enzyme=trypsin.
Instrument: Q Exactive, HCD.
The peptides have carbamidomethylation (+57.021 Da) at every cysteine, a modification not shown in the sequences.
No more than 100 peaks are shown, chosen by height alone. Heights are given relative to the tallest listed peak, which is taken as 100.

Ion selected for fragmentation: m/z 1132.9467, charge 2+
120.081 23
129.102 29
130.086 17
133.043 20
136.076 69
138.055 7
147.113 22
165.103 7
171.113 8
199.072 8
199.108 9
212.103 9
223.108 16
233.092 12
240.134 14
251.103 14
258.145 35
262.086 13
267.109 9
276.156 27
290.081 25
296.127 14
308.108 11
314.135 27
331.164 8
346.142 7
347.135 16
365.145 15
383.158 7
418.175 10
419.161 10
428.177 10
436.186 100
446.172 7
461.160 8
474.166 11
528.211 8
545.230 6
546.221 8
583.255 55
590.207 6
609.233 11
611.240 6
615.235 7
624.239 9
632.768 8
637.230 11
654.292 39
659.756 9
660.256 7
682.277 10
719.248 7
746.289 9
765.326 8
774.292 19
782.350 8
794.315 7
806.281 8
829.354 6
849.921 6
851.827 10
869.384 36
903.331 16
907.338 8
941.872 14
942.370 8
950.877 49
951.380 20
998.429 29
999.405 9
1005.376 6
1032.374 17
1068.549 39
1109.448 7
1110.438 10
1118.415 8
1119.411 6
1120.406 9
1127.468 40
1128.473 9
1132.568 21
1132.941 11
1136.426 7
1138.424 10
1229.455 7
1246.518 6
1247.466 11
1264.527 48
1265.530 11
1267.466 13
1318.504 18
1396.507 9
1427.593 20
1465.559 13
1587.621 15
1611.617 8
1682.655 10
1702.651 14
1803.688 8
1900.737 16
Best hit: YSNPTN(+0.98)CYHEESQAFCEK, confident
Elemental formula: C95H133N25O36S2 | Precursor error: +0.1 ppm | Cleavages seen: 16 of 17 | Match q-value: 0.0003 | Order taken from the database: Y1-S2
Peaks accounted for:
| m/z | ion |
|---|---|
| 147.113 | y1 |
| 276.156 | y2 |
| 436.186 | y3 |
| 583.255 | y4 |
| 654.292 | y5 |
| 782.350 | y6 |
| 869.384 | y7 |
| 998.429 | y8 |
| 1127.468 | y9 |
| 1264.527 | y10 |
| 632.768 | y10^2 |
| 1427.593 | y11 |
| 1587.621 | y12 |
| 794.315 | y12^2 |
| 1702.651 | y13 |
| 851.827 | y13^2 |
| 1803.688 | y14 |
| 1900.737 | y15 |
| 950.877 | y15^2 |
| 251.103 | b2 |
| 365.145 | b3 |
| 1138.424 | b9 |
| 1267.466 | b10 |
| 1396.507 | b11 |
| 1611.617 | b13 |
| 1682.655 | b14 |
| 129.102 | y1-18 |
| 130.086 | y1-17 |
| 258.145 | y2-18 |
| 418.175 | y3-18 |
| 419.161 | y3-17 |
| 765.326 | y6-17 |
| 1109.448 | y9-18 |
| 1110.438 | y9-17 |
| 1246.518 | y10-18 |
| 941.872 | y15-18^2 |
| 233.092 | b2-18 |
| 347.135 | b3-18 |
| 545.230 | b5-18 |
| 546.221 | b5-17 |
| 1120.406 | b9-18 |
| 223.108 | a2 |
| 1132.941 | precursor^2 |
| 171.113 | int. PT-28 |
| 199.108 | int. PT |
| 212.103 | int. NP |
| 262.086 | int. CE-28 |
| 267.109 | int. HE |
| 290.081 | int. CE |
| 296.127 | int. PTN(+0.98)-18 |
| 308.108 | int. FC |
| 314.135 | int. PTN(+0.98) |
| 428.177 | int. NPTN(+0.98) |
| 461.160 | int. CYH |
| 474.166 | int. PTN(+0.98)C |
| 590.207 | int. CYHE |
| 637.230 | int. PTN(+0.98)CY |
| 774.292 | int. PTN(+0.98)CYH |
| 120.081 | immonium F |
| 133.043 | immonium C(cam) |
| 136.076 | immonium Y |
| 942.370 | y15-18^2 iso1 |
| 951.380 | y15^2 iso1 |
| 1128.473 | y9 iso1 |
| 1265.530 | y10 iso1 |